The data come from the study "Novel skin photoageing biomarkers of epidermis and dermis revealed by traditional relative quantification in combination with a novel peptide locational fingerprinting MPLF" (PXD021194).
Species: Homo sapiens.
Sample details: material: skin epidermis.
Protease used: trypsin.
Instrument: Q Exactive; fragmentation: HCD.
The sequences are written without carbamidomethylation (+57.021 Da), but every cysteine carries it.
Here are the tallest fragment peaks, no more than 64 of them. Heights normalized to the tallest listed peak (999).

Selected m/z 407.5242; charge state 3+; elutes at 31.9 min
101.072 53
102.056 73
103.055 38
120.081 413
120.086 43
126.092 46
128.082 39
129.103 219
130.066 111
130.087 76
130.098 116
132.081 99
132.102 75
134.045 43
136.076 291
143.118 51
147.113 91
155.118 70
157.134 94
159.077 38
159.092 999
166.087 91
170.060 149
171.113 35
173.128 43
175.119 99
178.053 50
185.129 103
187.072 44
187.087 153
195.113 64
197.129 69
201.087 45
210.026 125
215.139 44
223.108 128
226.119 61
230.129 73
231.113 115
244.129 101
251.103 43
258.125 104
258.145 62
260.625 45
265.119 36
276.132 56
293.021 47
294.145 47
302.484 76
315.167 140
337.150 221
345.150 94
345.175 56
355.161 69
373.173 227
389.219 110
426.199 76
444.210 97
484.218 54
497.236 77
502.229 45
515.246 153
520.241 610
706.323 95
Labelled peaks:
| m/z | ion |
|---|---|
| 102.056 | immonium E |
| 120.081 | immonium F |
| 129.103 | y1-H2O |
| 130.087 | y1-NH3 |
| 147.113 | y1 |
| 159.077 | int DA-CO |
| 159.092 | immonium W |
| 187.072 | int DA |
| 187.087 | y3^2 |
| 201.087 | int AE |
| 226.119 | b2-H2O |
| 244.129 | b2 |
| 258.125 | b5^2 |
| 258.145 | y2-H2O |
| 260.625 | y4^2 |
| 315.167 | b3 |
| 345.150 | y5-NH3^2 |
| 355.161 | y3-H2O |
| 373.173 | y3 |
| 426.199 | b4-H2O |
| 444.210 | b4 |
| 497.236 | b5-H2O |
| 502.229 | y4-H2O |
| 515.246 | b5 |
| 520.241 | y4 |
| 706.323 | y5 |
Assignment: KDAEAWFN[Ammonia-loss]EK (confidence 0.75)
Measured neutral mass: 1219.551 Da